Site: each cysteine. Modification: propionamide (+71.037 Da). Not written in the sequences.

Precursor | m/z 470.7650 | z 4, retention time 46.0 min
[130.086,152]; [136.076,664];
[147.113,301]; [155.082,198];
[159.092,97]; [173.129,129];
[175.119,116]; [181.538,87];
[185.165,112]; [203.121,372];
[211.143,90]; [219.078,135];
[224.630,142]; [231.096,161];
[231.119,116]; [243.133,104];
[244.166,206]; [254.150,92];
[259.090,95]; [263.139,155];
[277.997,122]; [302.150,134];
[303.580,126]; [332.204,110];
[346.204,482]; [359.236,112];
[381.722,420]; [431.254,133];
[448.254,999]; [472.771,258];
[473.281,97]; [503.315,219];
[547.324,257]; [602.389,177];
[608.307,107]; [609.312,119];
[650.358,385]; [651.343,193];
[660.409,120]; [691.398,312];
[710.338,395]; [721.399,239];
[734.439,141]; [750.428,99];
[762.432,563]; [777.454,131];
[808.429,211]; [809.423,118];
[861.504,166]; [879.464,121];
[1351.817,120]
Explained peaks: 147.11 = y1 +K; 448.25 = y4 +PGF; 224.63 = y4++; 547.32 = y5 +V; 660.41 = y6 +I; 691.40 = b7; 346.20 = b7++; 762.43 = b8 +A; 381.72 = b8++; 861.50 = b9 +V; 431.25 = b9++; 130.09 = y1-NH3; 650.36 = y13-H2O++; 472.77 = b10-H2O++; 734.44 = a8; 155.08 = PG internal; 231.10 = TE internal; 243.13 = EI internal; 254.15 = VPG internal; 302.15 = PGF internal
Likeliest peptide: RHVIGGAAVTEEIVPGFK (prob. 90%)
Backbone bonds with an ion: 7 of 17 | Protein: Pyridine nucleotide-disulfide oxidoreductase domain-containing protein 2 (PYROXD2, Q3MHH6) | Location: 66-83 | Species: Bos taurus | Neutral mass: 1879.031 Da

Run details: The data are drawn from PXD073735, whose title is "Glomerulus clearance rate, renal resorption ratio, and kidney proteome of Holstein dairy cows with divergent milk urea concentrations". The sample material stems from Bos taurus. Experimental condition: strain: German Holstein; material: kidney cortex and medulla; medium: total mixed ration, 15% crude protein. Protein cleavage by trypsin. Acquisition instrument: Q Exactive HF.